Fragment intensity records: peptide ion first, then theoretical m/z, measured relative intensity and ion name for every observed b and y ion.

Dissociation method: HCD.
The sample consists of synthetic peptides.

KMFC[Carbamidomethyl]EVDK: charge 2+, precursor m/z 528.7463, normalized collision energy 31
147.113|250 "y1",260.143|70 "b2",262.140|310 "y2",361.208|140 "y3",
407.211|50 "b3",490.251|110 "y4",567.242|20 "b4",650.281|230 "y5",
696.284|130 "b5",795.353|100 "b6",797.350|959 "y6",910.380|200 "b7",
928.390|999 "y7"

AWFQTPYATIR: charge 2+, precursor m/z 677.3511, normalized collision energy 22
175.119|30 "y1",258.124|739 "b2",288.203|30 "y2",360.706|10 "y6(2+)",
389.251|50 "y3",405.192|190 "b3",411.229|20 "y7(2+)",460.288|30 "y4",
475.259|20 "y8(2+)",533.251|90 "b4",548.793|290 "y9(2+)",623.351|30 "y5",
634.298|270 "b5",641.833|60 "y10(2+)",720.404|999 "y6",821.452|589 "y7",
949.510|440 "y8",965.452|20 "b8",1096.579|500 "y9"

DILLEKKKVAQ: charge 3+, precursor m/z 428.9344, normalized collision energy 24
147.076|20 "y1",229.118|100 "b2",342.202|10 "b3",351.237|30 "y6(2+)",
415.758|20 "y7(2+)",472.300|120 "y8(2+)",528.842|999 "y9(2+)",569.863|10 "b10(2+)",
585.384|10 "y10(2+)"

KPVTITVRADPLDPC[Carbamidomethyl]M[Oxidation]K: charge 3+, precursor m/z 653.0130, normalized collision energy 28
147.113|111 "y1",226.155|111 "b2",294.148|55 "y2",325.223|83 "b3",
454.179|28 "y3",541.322|666 "b10(2+)",551.232|971 "y4",666.259|28 "y5",
703.904|999 "b13(2+)",709.842|55 "y12(2+)",766.384|55 "y13(2+)",816.908|278 "y14(2+)",
832.445|55 "b15(2+)",866.442|222 "y15(2+)",876.395|361 "y7",905.963|28 "b16(2+)",
914.968|500 "y16(2+)",1081.636|28 "b10"

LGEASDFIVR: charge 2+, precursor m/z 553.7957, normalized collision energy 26
171.113|519 "b2",175.119|170 "y1",274.187|210 "y2",300.155|430 "b3",
325.187|20 "y5(2+)",368.703|30 "y6(2+)",371.193|210 "b4",387.271|180 "y3",
404.222|20 "y7(2+)",458.225|20 "b5",468.743|50 "y8(2+)",497.254|40 "y9(2+)",
534.340|280 "y4",573.251|30 "b6",649.367|330 "y5",720.320|30 "b7",
736.399|979 "y6",807.436|909 "y7",833.404|10 "b8",936.479|380 "y8",
993.500|999 "y9"

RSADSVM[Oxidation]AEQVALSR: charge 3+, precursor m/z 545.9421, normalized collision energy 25
175.119|50 "y1",262.151|230 "y2",273.174|30 "y5(2+)",308.656|80 "b6(2+)",
337.203|70 "y6(2+)",375.235|300 "y3",382.174|819 "b7(2+)",417.692|260 "b8(2+)",
430.204|70 "b4",437.243|30 "y8(2+)",446.272|929 "y4",482.214|310 "b9(2+)",
510.761|260 "y9(2+)",517.237|220 "b5",545.341|689 "y5",595.777|270 "b11(2+)",
616.305|999 "b6",631.296|90 "b12(2+)",673.399|809 "y6",687.838|10 "b13(2+)",
763.340|480 "b7",802.442|270 "y7",834.377|280 "b8",873.479|440 "y8",
963.420|190 "b9",1020.514|100 "y9",1091.479|170 "b10"

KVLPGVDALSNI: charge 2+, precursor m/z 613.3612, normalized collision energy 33
132.102|200 "y1",228.171|80 "b2",246.145|420 "y2",333.177|140 "y3",
341.255|819 "b3",390.734|120 "b8(2+)",490.792|70 "b10(2+)",495.329|60 "b5",
594.397|210 "b6",709.424|480 "b7",780.461|999 "b8",885.468|430 "y9",
893.545|609 "b9",980.578|330 "b10",998.552|60 "y10",1094.620|310 "b11"

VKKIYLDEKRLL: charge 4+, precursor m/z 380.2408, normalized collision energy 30
132.102|484 "y1",228.171|242 "b2",245.186|212 "y2",329.716|999 "y5(2+)",
387.229|272 "y6(2+)",401.287|636 "y3",430.766|545 "b7(2+)",443.771|303 "y7(2+)",
473.629|878 "y11(3+)",525.303|575 "y8(2+)",529.382|454 "y4",581.845|333 "y9(2+)",
637.385|242 "b10(2+)",645.893|636 "y10(2+)",658.425|242 "y5",773.452|605 "y6",
886.536|333 "y7",1049.599|636 "y8"

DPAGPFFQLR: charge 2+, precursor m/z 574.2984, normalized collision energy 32
175.119|70 "y1",213.087|370 "b2",284.124|320 "b3",288.203|40 "y2",
341.146|200 "b4",404.229|170 "y6(2+)",416.262|70 "y3",432.740|40 "y7(2+)",
516.785|120 "y9(2+)",563.330|180 "y4",585.267|10 "b6",710.398|140 "y5",
732.335|10 "b7",807.451|729 "y6",864.473|999 "y7",935.510|440 "y8"

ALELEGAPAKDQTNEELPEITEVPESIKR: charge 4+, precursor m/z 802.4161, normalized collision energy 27
175.119|40 "y1",185.128|579 "b2",303.214|20 "y2",314.171|589 "b3",
365.216|130 "y6(2+)",414.751|50 "y7(2+)",427.255|170 "b4",466.593|50 "y12(3+)",
479.272|20 "y8(2+)",503.330|40 "y4",529.796|60 "y9(2+)",556.298|180 "b5",
586.338|60 "y10(2+)",612.317|10 "b12(2+)",613.319|60 "b6",632.373|20 "y5",
662.841|20 "b13(2+)",684.356|170 "b7",699.385|999 "y12(2+)",719.862|20 "b14(2+)",
729.425|769 "y6",755.927|190 "y13(2+)",784.384|50 "b15(2+)",785.739|20 "y20(3+)",
820.449|110 "y14(2+)",828.494|190 "y7",841.769|629 "y22(3+)",848.905|70 "b16(2+)",
865.448|90 "y23(3+)",884.456|639 "y24(3+)",905.447|30 "b17(2+)",927.470|410 "y25(3+)",
941.991|80 "y16(2+)",957.536|160 "y8",965.164|230 "y26(3+)",992.515|50 "y17(2+)",
1008.179|120 "y27(3+)",1018.495|20 "b19(2+)",1058.584|270 "y9",1095.568|20 "b11",
1114.058|40 "y19(2+)",1171.668|70 "y10",1178.106|20 "y20(2+)",1223.627|20 "b12",
1262.151|30 "y22(2+)",1300.711|30 "y11",1352.664|20 "b25(2+)",1397.763|300 "y12",
1510.848|10 "y13"

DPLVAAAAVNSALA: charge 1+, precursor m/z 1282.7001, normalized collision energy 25
326.171|50 "b3",425.239|90 "b4",496.277|120 "b5",567.314|300 "b6",
638.351|579 "b7",709.388|999 "b8",716.394|20 "y8",787.431|30 "y9",
808.456|759 "b9",858.468|30 "y10",922.499|150 "b10",1009.531|250 "b11",
1080.568|170 "b12",1193.652|160 "b13"

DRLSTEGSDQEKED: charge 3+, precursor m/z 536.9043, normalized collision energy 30
134.045|621 "y1",272.135|162 "b2",382.159|162 "y6(2+)",391.182|405 "y3",
472.251|432 "b4",520.225|459 "y4",573.299|729 "b5",648.284|432 "y5",
702.342|999 "b6",738.334|270 "b13(2+)",759.363|837 "b7",763.310|513 "y6",
846.395|270 "b8",850.342|216 "y7",907.364|378 "y8",961.422|216 "b9",
1218.523|243 "b11"

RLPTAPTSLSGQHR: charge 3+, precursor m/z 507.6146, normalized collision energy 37
175.119|200 "y1",249.133|10 "y4(2+)",270.192|80 "b2",292.649|80 "y5(2+)",
312.178|70 "y2",318.695|30 "b6(2+)",349.191|30 "y6(2+)",440.236|30 "y3",
468.293|190 "b4",497.258|290 "y4",539.330|999 "b5",584.290|809 "y5",
697.374|230 "y6",737.430|80 "b7",784.406|400 "y7",824.462|170 "b8",
885.454|230 "y8",982.506|80 "y9"

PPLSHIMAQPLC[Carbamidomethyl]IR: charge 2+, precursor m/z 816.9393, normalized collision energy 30
175.119|240 "y1",308.197|220 "b3",395.229|260 "b4",532.288|280 "b5",
619.828|50 "y10(2+)",645.372|160 "b6",658.370|490 "y5",663.344|60 "y11(2+)",
768.413|729 "y13(2+)",776.412|70 "b7",786.429|240 "y6",847.449|80 "b8",
857.466|450 "y7",975.508|200 "b9",988.507|999 "y8",1101.591|579 "y9",
1238.650|190 "y10",1325.682|250 "y11",1438.766|90 "y12"